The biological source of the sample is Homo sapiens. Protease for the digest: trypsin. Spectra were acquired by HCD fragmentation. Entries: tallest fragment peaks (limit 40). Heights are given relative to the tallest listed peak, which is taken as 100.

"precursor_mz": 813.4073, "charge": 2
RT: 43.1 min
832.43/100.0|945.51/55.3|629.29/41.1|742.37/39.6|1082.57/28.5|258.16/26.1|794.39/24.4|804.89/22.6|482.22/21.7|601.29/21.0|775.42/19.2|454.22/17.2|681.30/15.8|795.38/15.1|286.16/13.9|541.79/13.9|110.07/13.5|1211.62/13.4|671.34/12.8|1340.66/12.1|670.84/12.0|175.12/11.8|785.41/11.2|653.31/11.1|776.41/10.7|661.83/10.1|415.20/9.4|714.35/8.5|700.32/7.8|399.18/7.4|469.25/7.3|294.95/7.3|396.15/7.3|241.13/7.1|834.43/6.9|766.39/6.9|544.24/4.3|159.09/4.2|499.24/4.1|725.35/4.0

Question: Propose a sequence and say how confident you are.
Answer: WVEQ[Deamidated]HLGPQFVER [0.99]

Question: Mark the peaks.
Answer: Imm-H 110.07; Imm-W 159.09; y1 175.12; a2 258.16; b2 286.16; internal-EQ[Deamidated]H 396.15; b3 415.20; y9^2+ 541.79; b4 544.24; b11-NH3^2+ 653.31; b11^2+ 661.83; y11^2+ 670.84; y11^2+ isotope 671.34; b5 681.30; a6 766.39; y6 775.42; b6 794.39; prec-NH3^2+ 804.89; y7 832.43; y8 945.51; y9 1082.57; y10 1211.62; y11 1340.66

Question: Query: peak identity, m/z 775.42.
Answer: Assignment for m/z 775.42: y6, i.e. the last 6 residues (PQFVER), charge 1+.

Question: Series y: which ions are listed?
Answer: y1, y6, y7, y8, y9, y10 and y11.

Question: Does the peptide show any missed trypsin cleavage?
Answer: Zero missed sites.